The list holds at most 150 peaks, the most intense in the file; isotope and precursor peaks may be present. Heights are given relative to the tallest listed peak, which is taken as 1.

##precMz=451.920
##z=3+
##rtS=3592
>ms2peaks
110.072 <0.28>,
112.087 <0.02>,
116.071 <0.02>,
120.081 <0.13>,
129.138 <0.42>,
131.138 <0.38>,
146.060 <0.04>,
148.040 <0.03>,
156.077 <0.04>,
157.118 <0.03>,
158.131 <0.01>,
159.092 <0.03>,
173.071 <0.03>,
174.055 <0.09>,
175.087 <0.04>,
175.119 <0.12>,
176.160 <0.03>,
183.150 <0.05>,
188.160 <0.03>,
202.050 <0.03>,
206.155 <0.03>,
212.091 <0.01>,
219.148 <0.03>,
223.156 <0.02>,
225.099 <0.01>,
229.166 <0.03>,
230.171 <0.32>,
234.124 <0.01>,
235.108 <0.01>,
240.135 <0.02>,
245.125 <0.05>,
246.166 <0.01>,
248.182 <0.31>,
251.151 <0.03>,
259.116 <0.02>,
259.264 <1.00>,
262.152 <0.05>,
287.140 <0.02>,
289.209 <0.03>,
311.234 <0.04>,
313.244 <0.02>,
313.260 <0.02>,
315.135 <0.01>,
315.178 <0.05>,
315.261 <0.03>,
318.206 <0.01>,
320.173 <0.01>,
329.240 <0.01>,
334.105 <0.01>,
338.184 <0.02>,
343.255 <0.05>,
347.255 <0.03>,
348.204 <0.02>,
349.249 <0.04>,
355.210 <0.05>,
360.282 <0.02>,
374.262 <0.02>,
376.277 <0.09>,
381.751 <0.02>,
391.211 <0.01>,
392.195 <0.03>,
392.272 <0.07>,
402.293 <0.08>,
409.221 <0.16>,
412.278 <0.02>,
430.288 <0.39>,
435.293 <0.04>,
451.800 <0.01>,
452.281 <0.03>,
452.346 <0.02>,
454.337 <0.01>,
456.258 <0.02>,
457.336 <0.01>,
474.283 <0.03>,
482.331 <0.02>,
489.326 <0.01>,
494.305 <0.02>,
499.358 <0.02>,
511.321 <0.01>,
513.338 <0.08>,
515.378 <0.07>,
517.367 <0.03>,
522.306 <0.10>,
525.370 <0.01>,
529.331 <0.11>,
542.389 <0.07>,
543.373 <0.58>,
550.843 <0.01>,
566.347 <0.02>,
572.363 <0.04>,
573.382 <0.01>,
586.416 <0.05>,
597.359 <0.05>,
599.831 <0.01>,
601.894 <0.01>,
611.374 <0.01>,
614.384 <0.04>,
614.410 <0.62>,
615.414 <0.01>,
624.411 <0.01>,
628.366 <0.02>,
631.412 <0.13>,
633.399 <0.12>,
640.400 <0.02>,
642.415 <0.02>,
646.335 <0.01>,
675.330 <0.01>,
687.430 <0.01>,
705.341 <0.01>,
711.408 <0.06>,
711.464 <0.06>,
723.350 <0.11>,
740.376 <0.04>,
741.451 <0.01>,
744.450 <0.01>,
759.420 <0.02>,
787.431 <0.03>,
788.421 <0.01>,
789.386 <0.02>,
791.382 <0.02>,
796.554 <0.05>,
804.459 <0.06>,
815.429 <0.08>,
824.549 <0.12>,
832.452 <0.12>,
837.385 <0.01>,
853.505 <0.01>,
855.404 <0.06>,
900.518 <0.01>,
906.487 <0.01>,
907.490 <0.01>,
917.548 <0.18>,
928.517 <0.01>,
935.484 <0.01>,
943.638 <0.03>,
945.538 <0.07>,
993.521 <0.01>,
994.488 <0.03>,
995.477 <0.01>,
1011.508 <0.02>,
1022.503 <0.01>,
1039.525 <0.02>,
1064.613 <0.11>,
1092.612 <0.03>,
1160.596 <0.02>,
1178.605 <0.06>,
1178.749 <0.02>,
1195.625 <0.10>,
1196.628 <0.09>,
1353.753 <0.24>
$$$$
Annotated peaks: {"175.12": "y1", "262.15": "y2", "409.22": "y3", "522.31": "y4", "740.38": "y5", "855.40": "y6", "1011.51": "y7", "343.26": "b1", "499.36": "b2", "614.38": "b3", "832.45": "b4", "945.54": "b5", "1092.61": "b6", "245.13": "y2-NH3", "391.21": "y3-H2O", "392.20": "y3-NH3", "723.35": "y5-NH3", "994.49": "y7-NH3", "482.33": "b2-NH3", "597.36": "b3-NH3", "815.43": "b4-NH3", "928.52": "b5-NH3", "315.26": "a1", "804.46": "a4", "917.55": "a5", "1064.61": "a6", "1353.75": "parent", "112.09": "immonium R-NH3", "120.08": "immonium F", "159.09": "immonium W", "230.17": "intact tag", "129.14": "reporter", "131.14": "reporter"}
Peptide: [+229.1629]-LRDW[+31.9898]LFSR
ID confidence: 90%
Alternative assignments: none found
Mods: a TMT 6/10/11-plex tag on the N-terminus and dioxidation on W4
Calculated monoisotopic mass: 1352.7404 Da
Matched intensity: 33%
Protein match: Leucine--tRNA ligase (leuS, P36430)
Position in protein: 412-419
Protein's organism: Bacillus subtilis
Observed mass: 1352.738 Da
Order not shown by the fragments: none

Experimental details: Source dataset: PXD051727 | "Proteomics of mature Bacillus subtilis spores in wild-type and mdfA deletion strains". The sample was prepared from Bacillus subtilis PY79. Sample details: strain: PY79; material: mature spores; extract: high pH reversed-phase peptide fraction; fraction: 8. Digestion enzyme: trypsin. Acquisition instrument: Orbitrap Fusion.